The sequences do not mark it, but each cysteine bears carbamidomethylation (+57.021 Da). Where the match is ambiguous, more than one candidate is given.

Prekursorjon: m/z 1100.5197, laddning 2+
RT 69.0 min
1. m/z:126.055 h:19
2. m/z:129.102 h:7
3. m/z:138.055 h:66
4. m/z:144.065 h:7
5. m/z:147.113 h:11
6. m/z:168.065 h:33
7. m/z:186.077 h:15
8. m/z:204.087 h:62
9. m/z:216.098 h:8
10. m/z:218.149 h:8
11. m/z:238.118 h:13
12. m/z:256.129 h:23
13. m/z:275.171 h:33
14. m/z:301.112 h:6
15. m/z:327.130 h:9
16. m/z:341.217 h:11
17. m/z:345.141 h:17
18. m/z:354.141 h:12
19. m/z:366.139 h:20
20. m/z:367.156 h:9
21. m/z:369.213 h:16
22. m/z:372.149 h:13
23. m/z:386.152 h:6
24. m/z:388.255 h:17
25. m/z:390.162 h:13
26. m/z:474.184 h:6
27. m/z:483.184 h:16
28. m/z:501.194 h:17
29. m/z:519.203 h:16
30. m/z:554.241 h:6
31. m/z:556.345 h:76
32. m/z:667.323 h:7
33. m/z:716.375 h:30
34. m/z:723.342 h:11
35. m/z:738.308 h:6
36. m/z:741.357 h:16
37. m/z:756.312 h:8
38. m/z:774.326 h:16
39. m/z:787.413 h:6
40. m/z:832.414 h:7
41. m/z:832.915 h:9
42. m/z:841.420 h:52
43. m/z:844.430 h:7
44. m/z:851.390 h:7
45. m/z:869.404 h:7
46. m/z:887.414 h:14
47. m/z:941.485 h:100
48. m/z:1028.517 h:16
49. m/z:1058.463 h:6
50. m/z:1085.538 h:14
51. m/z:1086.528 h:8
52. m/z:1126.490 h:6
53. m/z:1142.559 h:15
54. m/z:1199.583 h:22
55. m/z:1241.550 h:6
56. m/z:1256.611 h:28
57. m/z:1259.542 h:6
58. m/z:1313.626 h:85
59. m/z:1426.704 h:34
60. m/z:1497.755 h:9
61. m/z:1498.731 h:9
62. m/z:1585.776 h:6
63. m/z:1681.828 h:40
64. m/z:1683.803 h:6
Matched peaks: 147.113: y1 +K | 218.149: y2 +A | 275.171: y3 +G | 388.255: y4 +L | 556.345: y6 +PA | 716.375: y7 +C | 787.413: y8 +A | 844.430: y9 +G | 941.485: y10 +P | 1028.517: y11 +S | 1085.538: y12 +G | 1142.559: y13 +G | 1199.583: y14 +G | 1256.611: y15 +G | 1313.626: y16 +G | 1426.704: y17 +L | 1497.755: y18 +A | 1681.828: y20 +PS | 841.420: y20(2+) | 390.162: b5 | 519.203: b6 +E | 774.326: b9 +PSA | 887.414: b10 +L | 1058.463: b13 +GGG | 1259.542: b16 +GGS | 129.102: y1-18 | 832.414: y20-18(2+) | 301.112: b4-18 | 372.149: b5-18 | 501.194: b6-18 | 756.312: b9-18 | 869.404: b10-18 | 216.098: int SGA | 238.118: int PSA-18 | 256.129: int PSA | 345.141: int SGAE | 369.213: int PSAL | 554.241: int PGACPA | 832.915: y20-18(2+) isotope
Hits:
1) SSSGAEPSALGGGGGSPGACPALGAK (confidence 0.99)
Monoisotopic mass: 2199.0226 Da
Share of listed intensity explained: 69%
From protein: Reticulon-3 (Rtn3, Q9ES97)
Residues whose order the peaks leave open: S1-A5, P7-S8, P21-A22

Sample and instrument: This sample is of Mus musculus origin. Recorded for this sample: genotype: wild type; material: kidney; extract: integral membrane fraction (carbonate-extracted); time: adult. Proteolysis was carried out with trypsin.